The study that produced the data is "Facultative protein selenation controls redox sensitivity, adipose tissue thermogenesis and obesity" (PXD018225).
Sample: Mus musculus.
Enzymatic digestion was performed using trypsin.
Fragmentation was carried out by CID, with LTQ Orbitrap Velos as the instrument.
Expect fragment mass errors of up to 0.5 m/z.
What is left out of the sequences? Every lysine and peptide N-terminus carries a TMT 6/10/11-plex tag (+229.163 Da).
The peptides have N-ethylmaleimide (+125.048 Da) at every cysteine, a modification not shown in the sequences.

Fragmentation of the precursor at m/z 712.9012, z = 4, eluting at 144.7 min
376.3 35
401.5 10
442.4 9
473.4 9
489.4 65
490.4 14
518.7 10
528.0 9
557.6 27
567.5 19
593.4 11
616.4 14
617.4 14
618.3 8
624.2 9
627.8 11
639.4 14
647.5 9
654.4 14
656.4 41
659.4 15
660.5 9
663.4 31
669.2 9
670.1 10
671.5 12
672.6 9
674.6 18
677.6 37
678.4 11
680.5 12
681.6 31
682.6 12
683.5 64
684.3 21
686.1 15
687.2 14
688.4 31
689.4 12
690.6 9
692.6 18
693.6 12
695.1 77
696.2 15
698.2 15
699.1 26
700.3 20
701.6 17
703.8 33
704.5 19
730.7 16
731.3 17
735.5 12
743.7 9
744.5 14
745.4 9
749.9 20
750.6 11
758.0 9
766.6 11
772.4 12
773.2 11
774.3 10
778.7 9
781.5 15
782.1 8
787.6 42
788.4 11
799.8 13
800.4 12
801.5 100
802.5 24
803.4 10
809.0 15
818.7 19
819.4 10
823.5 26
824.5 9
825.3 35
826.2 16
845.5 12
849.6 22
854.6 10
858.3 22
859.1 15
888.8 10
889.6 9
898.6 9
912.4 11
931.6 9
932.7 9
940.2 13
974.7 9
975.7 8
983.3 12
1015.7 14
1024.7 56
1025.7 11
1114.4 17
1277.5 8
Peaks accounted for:
376.3  y1
489.4  y2
659.4  y4
681.6  y11²⁺
766.6  y13²⁺
823.5  y14²⁺
932.7  y16²⁺
1024.7  y18²⁺
688.4  b4
801.5  b5
898.6  b6
695.1  b11²⁺
744.5  b12²⁺
809.0  b13²⁺
940.2  b15²⁺
974.7  b16²⁺
490.4  y2 M+1
689.4  b4 M+1
802.5  b5 M+1
Sequences that fit:
  IITMLPSSMNAVEVYS[-18.0106]GANGILK: toss-up
  IITMLPSS[-18.0106]MNAVEVYSGANGILK: long shot
  IITMLPS[-18.0106]SMNAVEVYSGANGILK: long shot
  IITMLPSSMNAVE[-18.0106]VYSGANGILK: long shot